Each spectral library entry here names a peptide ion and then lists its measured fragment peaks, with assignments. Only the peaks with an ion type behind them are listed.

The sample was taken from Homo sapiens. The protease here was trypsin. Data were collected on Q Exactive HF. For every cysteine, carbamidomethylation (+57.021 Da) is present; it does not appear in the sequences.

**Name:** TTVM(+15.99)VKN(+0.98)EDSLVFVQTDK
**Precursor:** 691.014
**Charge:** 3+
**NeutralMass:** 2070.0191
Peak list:
147.113 / 16 <y1>
173.128 / 11 <internal TV-CO>
175.106 / 13 <a2>
185.092 / 10 <b2-H2O>
201.124 / 17 <internal TV>
203.102 / 15 <b2>
219.149 / 14 <internal VF-CO>
228.136 / 16 <internal VQ>
247.144 / 11 <internal VF>
262.139 / 5 <y2>
284.161 / 10 <b3-H2O>
363.187 / 19 <y3>
473.234 / 9 <y4-H2O>
474.220 / 12 <y4-NH3>
491.246 / 25 <y4>
548.269 / 5 <b5>
590.315 / 37 <y5>
737.382 / 100 <y6>
836.453 / 61 <y7>
949.531 / 5 <y8>
1104.490 / 12 <b10-H2O>
1122.500 / 13 <b10>
1235.580 / 12 <b11>
Match confidence: 90%

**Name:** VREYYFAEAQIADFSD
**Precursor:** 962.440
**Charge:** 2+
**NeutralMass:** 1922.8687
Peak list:
136.076 / 23 <immonium Y>
187.070 / 11 <internal AD>
200.103 / 17 <internal AQ>
201.086 / 5 <internal AE>
207.111 / 12 <internal FS-CO>
221.077 / 41 <y2>
235.107 / 37 <internal FS>
263.101 / 13 <internal DF>
300.156 / 16 <internal IAD>
329.143 / 5 <internal EAQ>
350.134 / 17 <y3-H2O>
421.169 / 12 <internal ADFS>
465.157 / 9 <y4-H2O>
529.750 / 16 <b8^2>
565.271 / 20 <b9^2>
629.294 / 12 <b10^2>
683.350 / 9 <a5>
711.345 / 27 <b5>
858.417 / 39 <b6>
929.451 / 46 <b7>
1058.494 / 80 <b8>
1101.528 / 9 <a9>
1129.530 / 48 <b9>
1229.594 / 19 <a10>
1257.588 / 100 <b10>
1342.681 / 34 <a11>
1370.666 / 50 <b11>
1441.713 / 37 <b12>
1556.735 / 60 <b13>
Match confidence: 99%

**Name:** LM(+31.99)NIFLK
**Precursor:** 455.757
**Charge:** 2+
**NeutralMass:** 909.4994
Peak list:
84.082 / 12 <immonium K-NH3>
86.097 / 100 <immonium L/I>
120.081 / 15 <immonium F>
129.102 / 14 <y1-H2O>
130.087 / 8 <y1-NH3>
147.112 / 21 <y1>
200.140 / 3 <internal NI-CO>
228.134 / 4 <internal NI>
249.126 / 13 <a2>
260.199 / 10 <y2>
277.122 / 17 <b2>
278.082 / 9 <internal M(+31.99)N>
375.204 / 10 <internal NIF>
391.163 / 20 <b3>
407.266 / 11 <y3>
538.233 / 8 <internal M(+31.99)NIF>
634.393 / 13 <y5>
797.427 / 11 <y6>
Match confidence: 90%

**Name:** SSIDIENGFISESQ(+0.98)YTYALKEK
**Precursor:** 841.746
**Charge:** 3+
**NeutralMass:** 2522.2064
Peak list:
173.128 / 17 <internal SI-CO>
175.071 / 33 <b2>
201.123 / 35 <internal SI>
229.118 / 30 <internal ID>
235.107 / 6 <internal YA>
243.133 / 10 <internal IE>
244.091 / 5 <internal EN>
258.144 / 10 <y2-H2O>
270.145 / 46 <b3-H2O>
276.155 / 15 <y2>
288.155 / 10 <b3>
316.150 / 16 <internal SID>
319.138 / 13 <internal NGF>
358.161 / 9 <internal DIE>
385.171 / 17 <b4-H2O>
403.182 / 69 <b4>
404.248 / 19 <y3>
498.254 / 10 <b5-H2O>
516.260 / 14 <b5>
517.336 / 22 <y4>
588.371 / 29 <y5>
724.344 / 11 <y12^2>
751.435 / 22 <y6>
780.895 / 12 <y13^2>
852.477 / 26 <y7>
854.437 / 10 <y14^2>
882.941 / 20 <y15^2>
939.963 / 26 <y16^2>
995.485 / 16 <y17-H2O^2>
995.974 / 17 <y17-NH3^2>
1004.484 / 35 <y17^2>
1015.554 / 30 <y8>
1061.026 / 18 <y18^2>
1110.016 / 10 <y19-NH3^2>
1118.542 / 34 <y19^2>
1144.584 / 16 <y9>
1145.570 / 10 <b11-H2O>
1231.626 / 40 <y10>
1360.665 / 27 <y11>
1429.665 / 12 <y12-H2O>
1447.698 / 100 <y12>
1560.788 / 37 <y13>
Match confidence: 99%